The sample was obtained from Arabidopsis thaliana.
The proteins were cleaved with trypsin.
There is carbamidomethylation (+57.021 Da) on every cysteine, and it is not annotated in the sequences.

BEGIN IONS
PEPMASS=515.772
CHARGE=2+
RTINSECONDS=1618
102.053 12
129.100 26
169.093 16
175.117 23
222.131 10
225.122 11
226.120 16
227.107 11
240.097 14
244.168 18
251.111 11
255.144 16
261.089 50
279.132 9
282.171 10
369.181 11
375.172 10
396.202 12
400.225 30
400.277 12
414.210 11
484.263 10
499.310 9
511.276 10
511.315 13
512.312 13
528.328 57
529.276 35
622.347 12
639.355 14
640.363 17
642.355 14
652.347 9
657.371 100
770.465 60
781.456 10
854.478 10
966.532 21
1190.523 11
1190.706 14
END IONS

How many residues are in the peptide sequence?
8 amino acid residues.

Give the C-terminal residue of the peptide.
Lysine, symbol K.

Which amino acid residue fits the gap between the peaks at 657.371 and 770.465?
The residue mass of leucine or isoleucine (L/I) is 113.084, which matches the gap of 113.094.

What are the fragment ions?
244.168 y2, 261.089 b2, 396.202 internal EQR-H2O, 400.277 y3, 414.210 internal EQR, 528.328 y4, 639.355 y5-H2O, 657.371 y5, 770.465 y6

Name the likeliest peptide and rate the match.
[Acetyl]-AM[Oxidation]IEQRPK [strong, 95%]

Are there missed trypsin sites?
Zero.

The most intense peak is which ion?
The signal at m/z 657.371 is annotated y5: the last 5 residues (EQRPK), charge 1+.

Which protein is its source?
Pyruvate kinase (AXX17_At5g55530, A0A178UH02), residues 2 to 9.

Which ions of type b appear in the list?
b2.